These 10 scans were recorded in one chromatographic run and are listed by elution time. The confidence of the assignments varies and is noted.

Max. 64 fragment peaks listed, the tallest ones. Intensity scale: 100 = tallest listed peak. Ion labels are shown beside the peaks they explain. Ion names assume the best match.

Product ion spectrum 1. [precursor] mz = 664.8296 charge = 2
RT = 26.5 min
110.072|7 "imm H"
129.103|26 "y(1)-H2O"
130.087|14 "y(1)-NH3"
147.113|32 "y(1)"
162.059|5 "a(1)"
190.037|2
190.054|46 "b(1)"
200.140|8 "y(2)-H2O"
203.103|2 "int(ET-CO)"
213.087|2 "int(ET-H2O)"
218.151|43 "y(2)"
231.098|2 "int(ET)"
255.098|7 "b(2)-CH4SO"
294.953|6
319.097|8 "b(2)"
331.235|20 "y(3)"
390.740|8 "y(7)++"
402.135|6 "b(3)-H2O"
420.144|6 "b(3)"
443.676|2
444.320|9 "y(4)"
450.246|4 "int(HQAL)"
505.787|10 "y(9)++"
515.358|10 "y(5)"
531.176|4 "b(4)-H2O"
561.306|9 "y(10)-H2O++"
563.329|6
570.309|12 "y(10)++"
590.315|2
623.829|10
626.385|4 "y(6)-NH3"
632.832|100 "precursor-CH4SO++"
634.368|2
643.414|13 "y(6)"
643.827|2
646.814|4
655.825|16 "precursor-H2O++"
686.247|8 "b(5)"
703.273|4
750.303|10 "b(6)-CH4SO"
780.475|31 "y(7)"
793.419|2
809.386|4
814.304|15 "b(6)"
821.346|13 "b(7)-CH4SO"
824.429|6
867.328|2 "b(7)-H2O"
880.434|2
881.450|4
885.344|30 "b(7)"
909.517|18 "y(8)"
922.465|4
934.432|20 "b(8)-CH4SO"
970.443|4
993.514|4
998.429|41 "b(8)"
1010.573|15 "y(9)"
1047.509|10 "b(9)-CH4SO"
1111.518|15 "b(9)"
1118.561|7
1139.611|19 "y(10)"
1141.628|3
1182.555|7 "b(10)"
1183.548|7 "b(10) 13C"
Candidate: [+42.0106]-M[+15.9949]ETEHQALLAK [99%]
Calculated monoisotopic mass: 1327.6442 Da | Share of listed intensity explained: 89%

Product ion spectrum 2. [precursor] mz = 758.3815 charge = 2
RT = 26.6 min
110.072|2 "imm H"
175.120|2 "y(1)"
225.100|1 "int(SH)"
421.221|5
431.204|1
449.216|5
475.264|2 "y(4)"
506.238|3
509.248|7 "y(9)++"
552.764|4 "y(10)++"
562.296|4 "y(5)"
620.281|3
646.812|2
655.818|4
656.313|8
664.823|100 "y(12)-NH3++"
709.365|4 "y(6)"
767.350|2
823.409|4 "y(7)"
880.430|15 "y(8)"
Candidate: [+42.0106]-KQISHGNFSTQAR [90%]
Calculated monoisotopic mass: 1514.7590 Da | Share of listed intensity explained: 81%

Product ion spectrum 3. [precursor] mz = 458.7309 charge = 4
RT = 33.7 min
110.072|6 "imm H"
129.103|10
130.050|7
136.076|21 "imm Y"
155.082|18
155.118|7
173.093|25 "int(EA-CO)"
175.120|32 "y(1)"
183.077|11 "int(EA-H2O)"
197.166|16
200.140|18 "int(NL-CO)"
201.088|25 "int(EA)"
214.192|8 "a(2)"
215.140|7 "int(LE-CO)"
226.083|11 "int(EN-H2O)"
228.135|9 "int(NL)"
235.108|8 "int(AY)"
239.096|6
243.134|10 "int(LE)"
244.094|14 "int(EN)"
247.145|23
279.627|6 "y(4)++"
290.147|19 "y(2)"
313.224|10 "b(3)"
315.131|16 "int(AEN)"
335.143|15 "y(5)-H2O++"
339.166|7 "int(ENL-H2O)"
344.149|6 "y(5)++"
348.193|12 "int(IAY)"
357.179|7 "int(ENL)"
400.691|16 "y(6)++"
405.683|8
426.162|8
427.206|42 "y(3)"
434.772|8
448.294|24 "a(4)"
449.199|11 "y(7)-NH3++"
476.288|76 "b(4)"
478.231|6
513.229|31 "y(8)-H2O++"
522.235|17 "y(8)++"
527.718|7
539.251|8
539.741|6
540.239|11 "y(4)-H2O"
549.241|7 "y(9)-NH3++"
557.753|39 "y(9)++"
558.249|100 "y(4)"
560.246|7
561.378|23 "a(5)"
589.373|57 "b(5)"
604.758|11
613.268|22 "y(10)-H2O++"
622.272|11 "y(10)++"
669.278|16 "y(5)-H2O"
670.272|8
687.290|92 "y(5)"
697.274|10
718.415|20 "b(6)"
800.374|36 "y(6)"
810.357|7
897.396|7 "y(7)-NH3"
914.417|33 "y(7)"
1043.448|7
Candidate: KIAYLEAENLEMHDR [99%]
Calculated monoisotopic mass: 1830.8934 Da | Share of listed intensity explained: 84%

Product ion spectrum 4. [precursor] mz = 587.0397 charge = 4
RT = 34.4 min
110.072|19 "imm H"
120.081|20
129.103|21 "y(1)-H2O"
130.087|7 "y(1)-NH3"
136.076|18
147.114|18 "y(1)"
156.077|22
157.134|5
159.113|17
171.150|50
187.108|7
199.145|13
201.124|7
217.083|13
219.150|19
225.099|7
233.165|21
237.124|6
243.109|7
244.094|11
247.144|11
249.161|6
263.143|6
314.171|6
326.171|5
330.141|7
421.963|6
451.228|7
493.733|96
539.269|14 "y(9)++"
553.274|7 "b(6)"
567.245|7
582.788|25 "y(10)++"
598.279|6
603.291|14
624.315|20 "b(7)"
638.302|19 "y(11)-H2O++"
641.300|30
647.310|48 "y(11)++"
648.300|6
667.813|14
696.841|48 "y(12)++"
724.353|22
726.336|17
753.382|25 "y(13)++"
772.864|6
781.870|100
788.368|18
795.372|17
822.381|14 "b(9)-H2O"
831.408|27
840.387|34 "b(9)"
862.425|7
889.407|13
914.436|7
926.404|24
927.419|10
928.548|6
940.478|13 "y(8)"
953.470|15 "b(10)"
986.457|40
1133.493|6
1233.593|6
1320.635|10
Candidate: SAGHSLASELVESHDGHEEIIK [90%]
Calculated monoisotopic mass: 2344.1295 Da | Share of listed intensity explained: 30%

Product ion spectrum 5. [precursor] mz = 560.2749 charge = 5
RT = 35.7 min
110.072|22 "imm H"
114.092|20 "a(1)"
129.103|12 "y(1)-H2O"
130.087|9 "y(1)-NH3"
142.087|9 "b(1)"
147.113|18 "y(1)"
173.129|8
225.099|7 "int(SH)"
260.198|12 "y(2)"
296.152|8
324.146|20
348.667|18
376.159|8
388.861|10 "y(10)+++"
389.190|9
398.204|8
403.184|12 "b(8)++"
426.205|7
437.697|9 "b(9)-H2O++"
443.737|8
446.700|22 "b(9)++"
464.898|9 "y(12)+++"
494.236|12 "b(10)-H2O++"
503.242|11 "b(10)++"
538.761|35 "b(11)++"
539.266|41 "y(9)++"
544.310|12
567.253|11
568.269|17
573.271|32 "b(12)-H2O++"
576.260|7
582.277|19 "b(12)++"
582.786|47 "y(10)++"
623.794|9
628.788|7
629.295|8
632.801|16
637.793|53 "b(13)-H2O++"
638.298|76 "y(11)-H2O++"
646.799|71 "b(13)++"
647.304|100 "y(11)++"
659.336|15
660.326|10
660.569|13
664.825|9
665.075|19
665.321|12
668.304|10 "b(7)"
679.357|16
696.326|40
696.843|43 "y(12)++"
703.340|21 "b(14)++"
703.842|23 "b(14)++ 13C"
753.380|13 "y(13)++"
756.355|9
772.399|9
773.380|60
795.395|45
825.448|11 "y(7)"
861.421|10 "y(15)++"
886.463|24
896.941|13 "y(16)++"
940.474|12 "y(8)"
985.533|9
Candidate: [+42.0106]-VSSHSAGHSLASELVESHDGHEEIIK [99%]
Calculated monoisotopic mass: 2796.3315 Da | Share of listed intensity explained: 64%

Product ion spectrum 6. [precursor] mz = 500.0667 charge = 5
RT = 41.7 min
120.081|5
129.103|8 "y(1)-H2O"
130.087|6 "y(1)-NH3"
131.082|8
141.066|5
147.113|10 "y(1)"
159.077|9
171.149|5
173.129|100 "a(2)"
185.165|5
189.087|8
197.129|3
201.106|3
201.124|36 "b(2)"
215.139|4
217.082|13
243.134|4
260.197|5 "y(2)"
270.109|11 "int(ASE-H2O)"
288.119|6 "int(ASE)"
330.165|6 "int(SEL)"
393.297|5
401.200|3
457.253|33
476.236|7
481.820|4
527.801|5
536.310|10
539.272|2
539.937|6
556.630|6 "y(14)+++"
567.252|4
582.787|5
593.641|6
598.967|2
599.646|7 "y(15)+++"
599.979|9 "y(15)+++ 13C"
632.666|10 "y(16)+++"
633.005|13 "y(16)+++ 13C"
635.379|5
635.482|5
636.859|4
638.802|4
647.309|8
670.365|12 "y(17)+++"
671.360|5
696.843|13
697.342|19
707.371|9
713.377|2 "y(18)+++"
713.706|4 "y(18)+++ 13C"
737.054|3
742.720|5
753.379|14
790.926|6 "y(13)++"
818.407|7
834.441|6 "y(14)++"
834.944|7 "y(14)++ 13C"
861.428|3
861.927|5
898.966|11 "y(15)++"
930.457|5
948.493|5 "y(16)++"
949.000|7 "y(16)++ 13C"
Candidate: SLASELVESHDGHEEIIKVYLK [90%]
Calculated monoisotopic mass: 2495.2908 Da | Share of listed intensity explained: 51%

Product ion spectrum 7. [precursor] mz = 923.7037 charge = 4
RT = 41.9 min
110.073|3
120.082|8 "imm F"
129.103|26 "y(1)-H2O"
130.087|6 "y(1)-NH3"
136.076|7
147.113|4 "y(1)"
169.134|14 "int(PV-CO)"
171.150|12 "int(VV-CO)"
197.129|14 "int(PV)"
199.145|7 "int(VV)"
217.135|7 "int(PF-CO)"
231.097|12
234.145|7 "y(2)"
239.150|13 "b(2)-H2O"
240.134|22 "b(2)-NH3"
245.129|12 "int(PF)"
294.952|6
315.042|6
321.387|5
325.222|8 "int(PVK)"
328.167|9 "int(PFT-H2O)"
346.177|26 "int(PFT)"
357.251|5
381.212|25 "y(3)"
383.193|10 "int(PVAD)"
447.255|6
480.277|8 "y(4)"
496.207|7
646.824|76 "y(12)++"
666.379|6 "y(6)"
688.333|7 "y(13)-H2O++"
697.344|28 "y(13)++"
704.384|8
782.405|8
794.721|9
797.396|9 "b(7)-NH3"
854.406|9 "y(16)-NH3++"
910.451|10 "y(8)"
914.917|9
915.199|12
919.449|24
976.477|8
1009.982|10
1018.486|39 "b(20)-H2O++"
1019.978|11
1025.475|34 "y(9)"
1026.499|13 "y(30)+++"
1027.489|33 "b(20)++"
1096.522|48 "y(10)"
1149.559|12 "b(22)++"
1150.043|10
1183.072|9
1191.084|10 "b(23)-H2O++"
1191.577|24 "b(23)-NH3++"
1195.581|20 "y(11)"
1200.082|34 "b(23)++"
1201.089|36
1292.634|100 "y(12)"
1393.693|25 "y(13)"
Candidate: QKPEMSLPVKPGQGDSEASSPFTPVADEDSVVFSK via the M+1 peak [90%]
Calculated monoisotopic mass: 3689.7771 Da | Share of listed intensity explained: 79%

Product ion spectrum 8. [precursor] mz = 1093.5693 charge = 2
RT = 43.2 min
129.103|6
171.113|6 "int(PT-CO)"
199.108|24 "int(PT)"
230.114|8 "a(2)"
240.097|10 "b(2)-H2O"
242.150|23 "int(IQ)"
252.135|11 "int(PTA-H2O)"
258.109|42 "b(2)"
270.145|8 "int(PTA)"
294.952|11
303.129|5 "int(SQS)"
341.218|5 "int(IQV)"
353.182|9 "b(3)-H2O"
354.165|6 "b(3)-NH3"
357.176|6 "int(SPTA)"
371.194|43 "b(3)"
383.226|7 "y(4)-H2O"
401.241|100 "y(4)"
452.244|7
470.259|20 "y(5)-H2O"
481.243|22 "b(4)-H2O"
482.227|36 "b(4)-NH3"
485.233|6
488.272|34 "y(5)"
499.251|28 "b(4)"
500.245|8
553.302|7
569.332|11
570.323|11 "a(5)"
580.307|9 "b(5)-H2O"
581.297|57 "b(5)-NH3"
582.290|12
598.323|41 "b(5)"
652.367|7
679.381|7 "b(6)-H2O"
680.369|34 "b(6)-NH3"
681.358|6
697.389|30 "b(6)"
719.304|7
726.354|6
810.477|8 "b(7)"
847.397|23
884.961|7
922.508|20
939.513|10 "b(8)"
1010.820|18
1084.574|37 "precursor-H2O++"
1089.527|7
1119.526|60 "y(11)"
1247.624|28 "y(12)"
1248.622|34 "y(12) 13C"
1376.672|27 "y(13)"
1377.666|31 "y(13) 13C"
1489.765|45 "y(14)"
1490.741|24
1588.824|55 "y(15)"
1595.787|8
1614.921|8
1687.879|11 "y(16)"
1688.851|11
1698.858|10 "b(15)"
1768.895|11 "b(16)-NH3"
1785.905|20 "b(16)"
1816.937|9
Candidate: QEIQVVLEKPN[+0.9840]GFSQSPTAL [80%]; or QEIQVVLEKPNGFSQ[+0.9840]SPTAL [20%]
These differ only in where the modification sits.

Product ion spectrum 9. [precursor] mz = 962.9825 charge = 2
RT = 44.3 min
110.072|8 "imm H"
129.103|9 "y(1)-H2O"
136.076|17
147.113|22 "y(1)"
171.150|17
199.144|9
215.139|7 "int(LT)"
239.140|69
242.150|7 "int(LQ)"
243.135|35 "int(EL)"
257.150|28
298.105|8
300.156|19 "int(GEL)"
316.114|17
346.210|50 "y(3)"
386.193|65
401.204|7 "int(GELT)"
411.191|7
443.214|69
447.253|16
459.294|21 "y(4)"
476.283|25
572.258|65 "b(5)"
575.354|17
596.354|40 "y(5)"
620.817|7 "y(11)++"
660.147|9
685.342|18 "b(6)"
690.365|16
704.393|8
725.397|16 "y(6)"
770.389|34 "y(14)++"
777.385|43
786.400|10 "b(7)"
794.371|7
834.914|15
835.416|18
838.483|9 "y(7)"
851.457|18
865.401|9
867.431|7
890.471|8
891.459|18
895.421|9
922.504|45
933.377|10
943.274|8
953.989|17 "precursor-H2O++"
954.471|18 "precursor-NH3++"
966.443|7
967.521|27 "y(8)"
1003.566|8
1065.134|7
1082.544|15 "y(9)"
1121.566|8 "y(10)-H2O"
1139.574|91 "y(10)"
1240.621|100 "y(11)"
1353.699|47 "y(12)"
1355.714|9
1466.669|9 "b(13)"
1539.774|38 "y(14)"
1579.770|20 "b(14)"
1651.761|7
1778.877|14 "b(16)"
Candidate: [+43.0058]-TLQGELTGDELEHIAQK [99%]
Calculated monoisotopic mass: 1923.9538 Da | Share of listed intensity explained: 55%

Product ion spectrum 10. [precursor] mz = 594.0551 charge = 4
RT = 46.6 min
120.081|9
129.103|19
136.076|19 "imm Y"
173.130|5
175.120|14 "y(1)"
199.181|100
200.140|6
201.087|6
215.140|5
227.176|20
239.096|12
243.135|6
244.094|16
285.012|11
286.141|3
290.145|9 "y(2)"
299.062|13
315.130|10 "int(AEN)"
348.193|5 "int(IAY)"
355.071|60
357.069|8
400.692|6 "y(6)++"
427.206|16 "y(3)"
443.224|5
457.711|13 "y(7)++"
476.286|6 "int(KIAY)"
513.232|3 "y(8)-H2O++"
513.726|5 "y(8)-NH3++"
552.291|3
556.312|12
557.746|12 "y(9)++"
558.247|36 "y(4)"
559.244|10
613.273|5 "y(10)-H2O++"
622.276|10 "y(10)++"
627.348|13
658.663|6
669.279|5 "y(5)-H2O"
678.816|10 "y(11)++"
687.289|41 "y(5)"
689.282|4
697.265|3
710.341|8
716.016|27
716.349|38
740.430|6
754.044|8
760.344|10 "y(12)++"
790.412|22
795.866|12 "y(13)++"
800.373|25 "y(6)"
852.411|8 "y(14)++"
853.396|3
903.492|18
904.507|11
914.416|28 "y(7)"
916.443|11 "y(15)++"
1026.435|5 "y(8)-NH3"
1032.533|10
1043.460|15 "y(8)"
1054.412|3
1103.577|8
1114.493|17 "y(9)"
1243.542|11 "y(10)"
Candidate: [+42.0106]-ELKEKIAYLEAENLEMHDR [85%]
Calculated monoisotopic mass: 2372.1682 Da | Share of listed intensity explained: 41%

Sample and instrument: The sample was prepared from Homo sapiens. The spectra were recorded with HCD fragmentation.